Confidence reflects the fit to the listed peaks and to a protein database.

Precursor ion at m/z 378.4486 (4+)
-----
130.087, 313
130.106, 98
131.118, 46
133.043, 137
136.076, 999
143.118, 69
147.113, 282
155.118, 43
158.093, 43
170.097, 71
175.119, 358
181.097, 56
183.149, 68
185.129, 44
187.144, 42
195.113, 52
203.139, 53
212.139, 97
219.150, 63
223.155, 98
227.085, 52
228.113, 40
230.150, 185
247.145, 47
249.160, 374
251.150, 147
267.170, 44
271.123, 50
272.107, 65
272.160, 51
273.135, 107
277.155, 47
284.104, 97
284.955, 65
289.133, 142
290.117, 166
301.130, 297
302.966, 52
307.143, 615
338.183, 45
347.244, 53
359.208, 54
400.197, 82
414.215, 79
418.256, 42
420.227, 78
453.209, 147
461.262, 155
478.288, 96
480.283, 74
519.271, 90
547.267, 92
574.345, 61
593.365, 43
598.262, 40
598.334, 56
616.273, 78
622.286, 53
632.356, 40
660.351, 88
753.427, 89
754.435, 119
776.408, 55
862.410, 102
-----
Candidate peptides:
* TKFVYHLSDLC[Carbamidomethyl]K (very strong)
Theoretical neutral mass: 1509.7650 Da
Intensity explained: 48%
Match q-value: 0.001
Order taken from the database: T1-K2, F3-H6, S8-D9
Matched peaks: [(136.076, "immonium Y"), (307.143, "y2"), (130.087, "y1-NH3"), (147.113, "y1"), (230.150, "b2"), (290.117, "y2-NH3"), (453.209, "internal HLSD"), (289.133, "y2-H2O"), (133.043, "immonium C(cam)"), (212.139, "b2-H2O"), (547.267, "internal FVYH"), (400.197, "internal VYH"), (414.215, "internal YHL"), (420.227, "y3"), (776.408, "b6"), (359.208, "b3-H2O"), (622.286, "y5"), (338.183, "internal HLS")]

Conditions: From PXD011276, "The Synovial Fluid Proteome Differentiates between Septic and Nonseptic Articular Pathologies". The material is from Equus caballus. Experimental condition: material: synovial fluid; health: osteoarthritis; extract: ProteoMiner low-abundance protein enrichment, on-bead tryptic digest. The proteins had been digested by trypsin. Run on Q Exactive.